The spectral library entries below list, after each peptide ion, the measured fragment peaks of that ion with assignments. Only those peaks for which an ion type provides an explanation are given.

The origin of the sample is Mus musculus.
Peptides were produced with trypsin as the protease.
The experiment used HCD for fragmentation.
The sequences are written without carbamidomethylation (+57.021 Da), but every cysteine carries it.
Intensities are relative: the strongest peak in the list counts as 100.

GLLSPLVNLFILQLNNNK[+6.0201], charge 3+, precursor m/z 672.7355
m/z 101.071 (9) (immonium Q)
m/z 120.081 (73) (immonium F)
m/z 135.122 (15) (y_1-H2O)
m/z 143.118 (100) (a_2)
m/z 153.133 (5) (y_1)
m/z 171.113 (54) (b_2)
m/z 173.129 (5) (internal-LS-CO)
m/z 183.149 (31) (internal-PL-CO)
m/z 185.092 (5) (internal-SP)
m/z 199.181 (8) (internal-LL-CO)
m/z 200.139 (5) (internal-NL-CO)
m/z 201.123 (24) (internal-LS)
m/z 211.144 (45) (internal-PL)
m/z 227.176 (4) (internal-LL)
m/z 228.134 (16) (internal-NL)
m/z 229.093 (6) (internal-NN)
m/z 233.164 (9) (internal-LF-CO)
m/z 242.150 (19) (internal-LQ)
m/z 261.159 (11) (internal-LF)
m/z 267.176 (23) (y_2)
m/z 280.165 (12) (internal-LSP-H2O)
m/z 284.197 (37) (b_3)
m/z 298.176 (17) (internal-LSP)
m/z 310.212 (18) (internal-PLV)
m/z 327.201 (9) (internal-LVN)
m/z 353.218 (5) (b_4-H2O)
m/z 355.233 (10) (internal-ILQ)
m/z 364.191 (5) (y_3-NH3)
m/z 371.229 (27) (b_4)
m/z 375.203 (13) (internal-NLF)
m/z 381.218 (25) (y_3)
m/z 397.243 (6) (internal-SPLV)
m/z 424.255 (24) (internal-PLVN)
m/z 478.235 (13) (y_4-NH3)
m/z 495.261 (50) (y_4)
m/z 537.339 (18) (internal-PLVNL)
m/z 608.346 (62) (y_5)
m/z 719.374 (26) (y_6-NH3)
m/z 736.403 (40) (y_6)
m/z 794.478 (5) (b_8)
m/z 832.462 (10) (y_7-NH3)
m/z 849.487 (55) (y_7)
m/z 890.537 (4) (b_9-NH3)
m/z 907.559 (6) (b_9)
m/z 962.574 (29) (y_8)
m/z 1109.641 (25) (y_9)
m/z 1222.732 (5) (y_10)
m/z 1336.768 (13) (y_11)
Reliability: 99%

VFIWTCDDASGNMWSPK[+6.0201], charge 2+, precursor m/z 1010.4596
m/z 120.081 (29) (immonium F)
m/z 133.043 (3) (immonium C(cam))
m/z 135.123 (6) (y_1-H2O)
m/z 153.133 (9) (y_1)
m/z 159.092 (32) (immonium W)
m/z 185.093 (3) (internal-SP)
m/z 219.150 (44) (a_2)
m/z 232.176 (6) (y_2-H2O)
m/z 247.145 (100) (b_2)
m/z 250.186 (30) (y_2)
m/z 272.175 (9) (internal-IW-CO)
m/z 288.135 (5) (internal-WT)
m/z 300.171 (11) (internal-IW)
m/z 337.218 (29) (y_3)
m/z 360.229 (20) (b_3)
m/z 523.298 (11) (y_4)
m/z 546.307 (7) (b_4)
m/z 654.338 (6) (y_5)
m/z 825.406 (11) (y_7)
m/z 912.435 (19) (y_8)
m/z 983.473 (13) (y_9)
m/z 1098.504 (9) (y_10)
m/z 1213.527 (14) (y_11)
m/z 1373.563 (18) (y_12)
m/z 1474.612 (15) (y_13)
m/z 1660.680 (7) (y_14)
Reliability: 99%